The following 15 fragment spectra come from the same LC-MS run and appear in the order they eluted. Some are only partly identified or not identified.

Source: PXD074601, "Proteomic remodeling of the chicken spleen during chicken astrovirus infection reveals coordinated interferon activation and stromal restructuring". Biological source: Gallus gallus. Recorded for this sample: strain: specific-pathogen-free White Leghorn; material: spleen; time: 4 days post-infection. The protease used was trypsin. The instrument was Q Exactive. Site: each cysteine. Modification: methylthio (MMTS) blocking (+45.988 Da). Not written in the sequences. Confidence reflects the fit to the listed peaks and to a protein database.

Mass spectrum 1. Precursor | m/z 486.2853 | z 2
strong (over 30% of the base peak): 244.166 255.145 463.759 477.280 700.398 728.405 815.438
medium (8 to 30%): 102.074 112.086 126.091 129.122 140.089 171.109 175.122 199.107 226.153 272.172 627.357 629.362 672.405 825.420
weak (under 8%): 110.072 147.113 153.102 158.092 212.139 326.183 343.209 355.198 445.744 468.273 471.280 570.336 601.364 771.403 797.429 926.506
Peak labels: y1 (147.113), y2 (244.166), y6 (629.362), b3 (343.209), b7 (728.405), y2-H2O (226.153), b3-NH3 (326.183), parent-H2O++ (477.280), SAVP internal (355.198), Imm-R-NH3 (112.086)
Matches:
  RVSQSAVPK | unlikely

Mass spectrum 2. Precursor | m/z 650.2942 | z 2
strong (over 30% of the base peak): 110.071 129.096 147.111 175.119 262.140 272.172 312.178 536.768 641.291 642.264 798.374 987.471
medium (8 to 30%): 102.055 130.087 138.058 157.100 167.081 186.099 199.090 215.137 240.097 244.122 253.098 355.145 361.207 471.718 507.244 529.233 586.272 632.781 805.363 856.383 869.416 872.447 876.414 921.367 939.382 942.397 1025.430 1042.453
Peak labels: y1 (147.111), y2 (262.140), y3 (361.207), y7 (805.363), y8++ (471.718), y9++ (529.233), b8 (939.382), y1-NH3 (130.087), b8-H2O (921.367), a1 (102.055), a2 (215.137), parent-H2O++ (641.291), Imm-H (110.071)
Matches:
  ELDHNTNDVDK | probable
Formula: C52H82N16O23
Protein match: ARF guanine nucleotide exchange factor 1 (ARFGEF1, A0A8V0XC58)
Taxon: Gallus gallus

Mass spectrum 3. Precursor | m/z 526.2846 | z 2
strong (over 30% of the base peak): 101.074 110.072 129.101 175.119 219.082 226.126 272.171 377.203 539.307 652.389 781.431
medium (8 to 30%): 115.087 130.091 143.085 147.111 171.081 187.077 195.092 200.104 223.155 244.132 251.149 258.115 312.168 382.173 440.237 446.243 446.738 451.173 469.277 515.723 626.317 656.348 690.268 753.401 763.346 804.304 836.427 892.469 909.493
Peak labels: y1 (175.119), y3 (440.237), y4 (539.307), y5 (652.389), y6 (781.431), y7 (909.493), y7-NH3 (892.469), y7-H2O++ (446.243), y7-NH3++ (446.738), b4-H2O (382.173), a2 (115.087), Imm-H (110.072)
Matches:
  AAQELVQHR | probable
Formula: C44H74N16O14

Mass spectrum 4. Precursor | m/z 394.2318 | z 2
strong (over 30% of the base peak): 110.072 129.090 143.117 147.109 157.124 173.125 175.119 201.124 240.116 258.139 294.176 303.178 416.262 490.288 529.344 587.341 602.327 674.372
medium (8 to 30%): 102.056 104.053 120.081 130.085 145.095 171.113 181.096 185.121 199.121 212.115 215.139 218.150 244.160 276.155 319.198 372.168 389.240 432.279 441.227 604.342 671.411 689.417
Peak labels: y2 (276.155), y3 (389.240), y4 (490.288), y5 (587.341), y5++ (294.176), y6 (674.372), b2 (201.124), y1-NH3 (130.085), Imm-E (102.056)
Matches:
  ISPTLEK | probable
Formula: C35H62N8O12

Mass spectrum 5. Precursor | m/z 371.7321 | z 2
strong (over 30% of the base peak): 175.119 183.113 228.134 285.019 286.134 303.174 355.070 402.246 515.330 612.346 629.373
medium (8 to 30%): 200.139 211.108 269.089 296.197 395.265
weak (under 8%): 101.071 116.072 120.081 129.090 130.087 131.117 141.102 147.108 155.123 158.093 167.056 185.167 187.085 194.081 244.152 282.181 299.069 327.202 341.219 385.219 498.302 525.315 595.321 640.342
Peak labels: y1 (175.119), y3 (303.174), y4 (402.246), y5 (515.330), b2 (228.134), b3 (341.219), y1-NH3 (158.093), y4-NH3 (385.219), y5-NH3 (498.302), b2-NH3 (211.108), a2 (200.139)
Matches:
  NILVAGR | unlikely
  INLVAGR | unlikely

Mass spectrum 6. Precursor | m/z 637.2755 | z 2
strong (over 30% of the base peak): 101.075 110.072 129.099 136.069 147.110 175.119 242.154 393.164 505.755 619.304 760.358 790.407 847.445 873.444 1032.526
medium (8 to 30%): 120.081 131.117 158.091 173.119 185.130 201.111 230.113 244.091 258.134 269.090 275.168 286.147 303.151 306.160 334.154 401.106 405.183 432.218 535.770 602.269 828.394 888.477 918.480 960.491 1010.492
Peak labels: y1 (175.119), y6 (760.358), y7 (873.444), y8++ (505.755), b3 (401.106), y1-NH3 (158.091), Imm-H (110.072)
Matches:
  NCHLNENIDR | probable
Formula: C49H80N18O18S2
Protein match: isopentenyl-diphosphate Delta-isomerase (IDI2, A0A8V0XM86)
Taxon: Gallus gallus

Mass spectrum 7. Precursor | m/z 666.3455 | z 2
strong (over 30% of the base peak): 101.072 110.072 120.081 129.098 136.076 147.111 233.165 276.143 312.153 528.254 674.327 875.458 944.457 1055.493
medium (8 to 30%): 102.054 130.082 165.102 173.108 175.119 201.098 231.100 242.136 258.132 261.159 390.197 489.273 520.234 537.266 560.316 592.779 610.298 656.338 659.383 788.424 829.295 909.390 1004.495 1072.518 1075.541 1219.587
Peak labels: no assignments
Matches: unassigned
Several fragments fit a peptide of similar m/z: EEAESEVASLNR (2+), giving y1 (175.119), y5 (560.316), y6 (659.383), y7 (788.424), y8 (875.458), y9 (1004.495), y10 (1075.541)

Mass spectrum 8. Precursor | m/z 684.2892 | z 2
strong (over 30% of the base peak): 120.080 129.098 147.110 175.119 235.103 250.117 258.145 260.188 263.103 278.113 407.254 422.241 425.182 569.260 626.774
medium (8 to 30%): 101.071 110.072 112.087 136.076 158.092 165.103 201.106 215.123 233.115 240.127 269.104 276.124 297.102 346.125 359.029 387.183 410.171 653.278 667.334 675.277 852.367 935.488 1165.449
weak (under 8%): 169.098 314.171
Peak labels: y1 (175.119), y5 (653.278), y7 (852.367), y9++ (569.260), y10++ (626.774), y1-NH3 (158.092), parent-H2O++ (675.277), Imm-Q (101.071), Imm-R-NH3 (112.087)
Matches:
  DDREAQSICER | likely

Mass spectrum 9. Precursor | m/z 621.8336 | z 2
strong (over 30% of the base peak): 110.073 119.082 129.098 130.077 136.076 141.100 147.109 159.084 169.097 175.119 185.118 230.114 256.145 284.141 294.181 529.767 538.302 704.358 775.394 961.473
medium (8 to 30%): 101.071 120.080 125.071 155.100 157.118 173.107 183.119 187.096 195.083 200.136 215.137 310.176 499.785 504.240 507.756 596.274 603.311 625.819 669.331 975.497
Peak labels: no assignments
Matches: not identified
Several fragments fit a peptide of similar m/z: DAPWATVNNEK (2+), giving y4 (504.240), y5 (603.311), y6 (704.358), y7 (775.394), y8 (961.473)

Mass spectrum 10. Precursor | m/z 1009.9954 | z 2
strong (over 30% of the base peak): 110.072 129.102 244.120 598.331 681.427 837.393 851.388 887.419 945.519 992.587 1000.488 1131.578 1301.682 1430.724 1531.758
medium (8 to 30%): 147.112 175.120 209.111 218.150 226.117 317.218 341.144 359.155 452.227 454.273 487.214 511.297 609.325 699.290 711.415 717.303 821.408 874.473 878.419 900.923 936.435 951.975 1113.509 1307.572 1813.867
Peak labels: no assignments
Matches: no reliable match

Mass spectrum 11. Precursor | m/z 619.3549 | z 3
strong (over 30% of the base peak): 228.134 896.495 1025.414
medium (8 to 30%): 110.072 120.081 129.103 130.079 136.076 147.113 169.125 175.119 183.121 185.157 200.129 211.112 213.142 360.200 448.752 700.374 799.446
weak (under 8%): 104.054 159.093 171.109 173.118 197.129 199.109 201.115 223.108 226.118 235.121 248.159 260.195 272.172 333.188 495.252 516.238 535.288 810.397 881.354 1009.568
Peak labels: no assignments
Matches: none found

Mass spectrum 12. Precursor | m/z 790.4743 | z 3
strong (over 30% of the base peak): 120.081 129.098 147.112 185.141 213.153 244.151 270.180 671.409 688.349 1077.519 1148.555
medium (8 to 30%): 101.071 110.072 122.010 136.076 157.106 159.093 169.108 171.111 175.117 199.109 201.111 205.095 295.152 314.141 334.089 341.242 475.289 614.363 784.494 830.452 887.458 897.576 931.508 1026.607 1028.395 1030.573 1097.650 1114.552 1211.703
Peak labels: no assignments
Matches: unidentified
Several fragments fit a peptide of similar m/z: VLGVNAELIPVVQTK (2+), giving y1 (147.112), b3 (270.180), y4 (475.289), y6 (671.409), y7 (784.494), y8 (897.576), y10 (1097.650), y11 (1211.703)

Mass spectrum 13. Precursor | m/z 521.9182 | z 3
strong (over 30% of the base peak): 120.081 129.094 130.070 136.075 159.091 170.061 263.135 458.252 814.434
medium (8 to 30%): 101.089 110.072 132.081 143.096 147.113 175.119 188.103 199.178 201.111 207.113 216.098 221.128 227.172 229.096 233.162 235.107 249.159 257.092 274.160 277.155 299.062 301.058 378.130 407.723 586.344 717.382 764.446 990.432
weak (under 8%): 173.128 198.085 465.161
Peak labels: y1 (175.119), y3 (458.252), y4 (586.344), y5 (717.382), y6 (814.434), y6++ (407.723), FDD internal (378.130), SFDD internal (465.161), Imm-F (120.081), Imm-W (159.091)
Matches:
  WSFDDVPMKPWR | probable
Formula: C74H102N18O18S
Protein match: Protein BCCIP homolog (BCCIP, E1BUA8)
Taxon: Gallus gallus

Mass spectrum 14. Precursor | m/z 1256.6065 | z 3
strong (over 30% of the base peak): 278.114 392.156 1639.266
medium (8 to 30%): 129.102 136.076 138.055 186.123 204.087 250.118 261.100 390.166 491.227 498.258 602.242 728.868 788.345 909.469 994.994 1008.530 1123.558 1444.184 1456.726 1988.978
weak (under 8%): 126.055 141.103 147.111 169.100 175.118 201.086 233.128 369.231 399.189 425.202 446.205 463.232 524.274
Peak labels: y1 (147.111), y8 (909.469), y9 (1008.530), y10 (1123.558), y19 (1988.978), y19++ (994.994), y31++ (1639.266), b2 (278.114), b3 (392.156), b4 (491.227), y1-H2O (129.102), a2 (250.118), AE internal (201.086), PYE internal (390.166), PDSV internal (399.189), PYEPD internal (602.242), Imm-Y (136.076)
Matches:
  NYNVPYEPDSVVMAEAPAGVEADLIDVGFTDDVKK | possible

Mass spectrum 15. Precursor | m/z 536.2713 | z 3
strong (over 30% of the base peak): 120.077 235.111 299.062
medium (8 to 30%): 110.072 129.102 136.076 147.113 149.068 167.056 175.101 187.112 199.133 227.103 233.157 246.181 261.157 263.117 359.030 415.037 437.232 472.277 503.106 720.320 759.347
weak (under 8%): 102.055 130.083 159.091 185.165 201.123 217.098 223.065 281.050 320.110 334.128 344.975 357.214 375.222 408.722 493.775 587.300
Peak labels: no assignments
Matches: no confident match